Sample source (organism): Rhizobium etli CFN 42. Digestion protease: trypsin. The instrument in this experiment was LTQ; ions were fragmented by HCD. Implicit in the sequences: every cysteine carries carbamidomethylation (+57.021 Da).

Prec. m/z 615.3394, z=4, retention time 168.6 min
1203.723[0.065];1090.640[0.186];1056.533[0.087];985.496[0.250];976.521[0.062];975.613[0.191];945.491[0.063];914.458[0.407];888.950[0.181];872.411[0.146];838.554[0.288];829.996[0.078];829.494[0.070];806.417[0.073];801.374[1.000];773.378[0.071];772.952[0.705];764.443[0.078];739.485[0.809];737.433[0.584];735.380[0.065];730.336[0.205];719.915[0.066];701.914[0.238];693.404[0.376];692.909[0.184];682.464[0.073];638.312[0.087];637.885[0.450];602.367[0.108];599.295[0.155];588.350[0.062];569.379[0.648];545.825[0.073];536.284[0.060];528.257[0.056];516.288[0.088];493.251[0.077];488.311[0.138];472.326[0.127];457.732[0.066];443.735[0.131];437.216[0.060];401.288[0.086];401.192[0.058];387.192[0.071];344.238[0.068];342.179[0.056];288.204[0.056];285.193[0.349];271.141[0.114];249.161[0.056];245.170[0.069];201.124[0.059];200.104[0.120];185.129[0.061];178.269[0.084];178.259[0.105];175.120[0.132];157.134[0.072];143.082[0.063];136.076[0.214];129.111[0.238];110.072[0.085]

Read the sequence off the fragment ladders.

At charge 4+, a precursor m/z of 615.3394 gives a neutral mass of 2457.328 Da.

In the y series, reading runs from the C-terminus and begins at water plus a proton (19.018):
y1 175.120: +156.102 = R
y2 288.204: +113.084 = L/I
y3 401.288: +113.084 = L/I
y4 472.326: +71.038 = A
y5 569.379: +97.053 = P
y6 682.464: +113.085 = L/I
y7 739.485: +57.021 = G
y8 838.554: +99.069 = V
y9 975.613: +137.059 = H
y10 1090.640: +115.027 = D
y11 1203.723: +113.083 = L/I
Subtracting the last y ion from MH+: 1254.61 = a stretch of undetermined residues

b series, read from the N-terminus, beginning at a proton (1.007):
b(n) 528.257: +527.250 = a stretch of undetermined residues
b(n) 599.295: +71.038 = A
b(n) 730.336: +131.041 = M
b(n) 801.374: +71.038 = A
b(n) 914.458: +113.084 = L/I
b(n) 985.496: +71.038 = A
b(n) 1056.533: +71.037 = A

Between the cleavages of b 1056.533 and y 1203.723, by the precursor mass: 199.09 = possibly A + Q (order not shown)

These steps get as far as <527.250>AMALAA<199.09>LDHVGLPALLR, leaving the gaps open. Read L as L or I.

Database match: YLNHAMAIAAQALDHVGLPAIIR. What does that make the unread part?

527.250: YLNH, 527.249 by calculation
199.09: QA, 199.096 by calculation
The whole peptide comes to 2457.331 Da, against 2457.328 measured.

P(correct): 99%
Fragment matches:
110.07  Imm-H
136.08  Imm-Y
143.08  int(AA)
157.13  int(AI-CO)
175.12  y(1)
185.13  int(AI)
200.10  int(AQ)
249.16  a(2)
271.14  int(AAQ)
285.19  y(5)++
288.20  y(2)
342.18  int(AAQA)
401.19  b(7)++
401.29  y(3)
437.22  int(ALDH)
457.73  b(8)++
472.33  y(4)
488.31  y(9)++
493.25  b(9)++
528.26  b(4)
545.83  y(10)++
569.38  y(5)
599.30  b(5)
602.37  y(11)++
637.89  y(12)++
682.46  y(6)
692.91  y(13)-H2O++
693.40  y(13)-NH3++
701.91  y(13)++
730.34  b(6)
737.43  y(14)++
739.49  y(7)
764.44  y(15)-NH3++
772.95  y(15)++
773.38  a(7)
801.37  b(7)
829.49  y(16)++
830.00  y(16)++ M+1
838.55  y(8)
888.95  b(17)++
914.46  b(8)
945.49  b(18)++
975.61  y(9)
985.50  b(9)
1056.53  b(10)
1090.64  y(10)
1203.72  y(11)